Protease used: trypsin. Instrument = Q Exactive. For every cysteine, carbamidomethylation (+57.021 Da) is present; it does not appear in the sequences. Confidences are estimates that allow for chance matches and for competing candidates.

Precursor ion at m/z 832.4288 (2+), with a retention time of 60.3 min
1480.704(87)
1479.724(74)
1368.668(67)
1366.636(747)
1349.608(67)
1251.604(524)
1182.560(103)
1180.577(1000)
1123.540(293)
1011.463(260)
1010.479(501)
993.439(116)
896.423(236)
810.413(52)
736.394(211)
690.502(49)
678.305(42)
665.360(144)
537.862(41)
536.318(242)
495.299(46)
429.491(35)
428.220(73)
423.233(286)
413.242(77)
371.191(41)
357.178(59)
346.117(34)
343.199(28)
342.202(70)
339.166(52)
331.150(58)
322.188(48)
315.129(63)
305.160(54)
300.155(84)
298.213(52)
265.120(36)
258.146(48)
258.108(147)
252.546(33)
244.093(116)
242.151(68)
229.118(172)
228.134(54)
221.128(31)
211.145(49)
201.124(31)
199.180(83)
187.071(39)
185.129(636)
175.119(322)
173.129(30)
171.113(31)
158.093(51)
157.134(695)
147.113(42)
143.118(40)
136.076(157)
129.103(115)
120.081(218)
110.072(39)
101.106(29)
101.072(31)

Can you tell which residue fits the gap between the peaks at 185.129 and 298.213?
The two peaks differ by 113.084; this matches leucine or isoleucine (L/I), residue mass 113.084.

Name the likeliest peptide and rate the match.
ALLDAGLNCAEITFR [99%]

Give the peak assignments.
175.119 is y1+; 322.188 is y2+; 423.233 is y3+; 536.318 is y4+; 665.360 is y5+; 736.394 is y6+; 896.423 is y7+; 1010.479 is y8+; 1123.540 is y9+; 1180.577 is y10+; 1251.604 is y11+; 1366.636 is y12+; 1479.724 is y13+; 185.129 is b2+; 298.213 is b3+; 413.242 is b4+; 158.093 is y1-NH3+; 305.160 is y2-NH3+; 993.439 is y8-NH3+; 1349.608 is y12-NH3+; 157.134 is a2+; 143.118 is GL-CO internal; 171.113 is GL internal; 187.071 is DA internal; 201.124 is LD-CO internal; 228.134 is LN internal; 229.118 is LD internal; 242.151 is AGL internal; 244.093 is DAG internal; 300.155 is LDA internal; 342.202 is LLD internal; 346.117 is NCA internal; 357.178 is LDAG internal; 120.081 is immonium F

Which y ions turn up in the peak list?
y1, y2, y3, y4, y5, y6, y7, y8, y9, y10, y11, y12 and y13.

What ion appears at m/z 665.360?
At m/z 665.360: y5+, corresponding to the last 5 residues (EITFR), charge 1+.

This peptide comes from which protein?
2-dehydro-3-deoxy-phosphogluconate aldolase (TPE_0516, S5ZKA0, Treponema pedis), residues 31 to 45.